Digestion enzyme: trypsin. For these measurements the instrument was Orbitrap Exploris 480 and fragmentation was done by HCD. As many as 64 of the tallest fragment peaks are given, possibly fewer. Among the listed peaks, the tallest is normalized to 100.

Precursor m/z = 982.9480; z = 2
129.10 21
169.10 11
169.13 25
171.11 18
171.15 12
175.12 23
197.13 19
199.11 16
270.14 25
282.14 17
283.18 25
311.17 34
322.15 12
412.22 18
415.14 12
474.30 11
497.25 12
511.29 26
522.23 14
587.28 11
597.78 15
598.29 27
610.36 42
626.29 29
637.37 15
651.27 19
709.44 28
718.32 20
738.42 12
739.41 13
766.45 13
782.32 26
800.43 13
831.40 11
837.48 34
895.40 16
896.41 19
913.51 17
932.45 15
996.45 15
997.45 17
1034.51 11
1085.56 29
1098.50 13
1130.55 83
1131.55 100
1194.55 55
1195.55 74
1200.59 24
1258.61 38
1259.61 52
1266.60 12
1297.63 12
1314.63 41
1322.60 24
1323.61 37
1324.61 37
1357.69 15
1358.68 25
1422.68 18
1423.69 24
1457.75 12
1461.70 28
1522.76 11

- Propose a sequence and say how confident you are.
  ESTDAFNDGDLYYTVVR
Assignment confidence: almost certain
Next best: -

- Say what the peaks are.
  [(175.12, "y1"), (415.14, "b4-H2O"), (474.30, "y4"), (637.37, "y5"), (800.43, "y6"), (913.51, "y7"), (1085.56, "y9"), (1200.59, "y10"), (1314.63, "y11"), (1461.70, "y12")]
Likely also present: VSTPVNWEPGKEVVVGAPTTLMEAEM[Oxidation]R (3+), giving y2 322.15, y4 522.23, y5 651.27, y6 782.32, y7 895.40, y8 996.45, y10 1194.55, y12 1322.60